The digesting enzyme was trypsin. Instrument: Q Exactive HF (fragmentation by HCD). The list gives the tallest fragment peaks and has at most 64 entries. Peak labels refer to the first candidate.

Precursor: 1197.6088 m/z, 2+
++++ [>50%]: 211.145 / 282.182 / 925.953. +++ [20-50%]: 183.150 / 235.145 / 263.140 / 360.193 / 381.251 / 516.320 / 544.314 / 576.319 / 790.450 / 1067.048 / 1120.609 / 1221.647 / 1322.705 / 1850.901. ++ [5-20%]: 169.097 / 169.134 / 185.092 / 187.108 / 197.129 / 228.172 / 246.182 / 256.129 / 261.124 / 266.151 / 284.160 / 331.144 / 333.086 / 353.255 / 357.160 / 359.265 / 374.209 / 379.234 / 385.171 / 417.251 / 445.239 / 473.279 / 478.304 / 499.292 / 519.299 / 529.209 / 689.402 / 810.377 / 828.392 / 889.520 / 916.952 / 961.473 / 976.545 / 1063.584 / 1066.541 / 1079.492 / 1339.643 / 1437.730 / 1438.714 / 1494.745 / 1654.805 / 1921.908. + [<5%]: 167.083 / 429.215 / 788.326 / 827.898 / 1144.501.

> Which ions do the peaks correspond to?
246.182 -> y2, 359.265 -> y3, 519.299 -> y4, 576.319 -> y5, 689.402 -> y6, 790.450 -> y7, 889.520 -> y8, 976.545 -> y9, 1063.584 -> y10, 1120.609 -> y11, 1221.647 -> y12, 1322.705 -> y13, 1437.730 -> y14, 1494.745 -> y15, 827.898 -> y16(2+), 1850.901 -> y18, 925.953 -> y18(2+), 961.473 -> y19(2+), 1066.541 -> y21(2+), 263.140 -> b2, 360.193 -> b3, 473.279 -> b4, 544.314 -> b5, 228.172 -> y2-H2O, 916.952 -> y18-H2O(2+), 235.145 -> a2, 516.320 -> a5, 169.097 -> internal AP, 169.134 -> internal PV-CO, 183.150 -> internal PL-CO, 187.108 -> internal SV, 197.129 -> internal PV, 211.145 -> internal PL, 261.124 -> internal YP, 282.182 -> internal PLA, 331.144 -> internal LGC(+57.02), 333.086 -> internal C(+57.02)GD, 357.160 -> internal PVC(+57.02), 374.209 -> internal YPL, 379.234 -> internal PLAP, 381.251 -> internal LAPV, 478.304 -> internal PLAPV, 529.209 -> internal PVC(+57.02)GD, 1067.048 -> y21(2+) 13C

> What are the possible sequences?
VYPLAPVC(+57.02)GDTTGSSVTLGC(+57.02)LVK
Reliability: 99%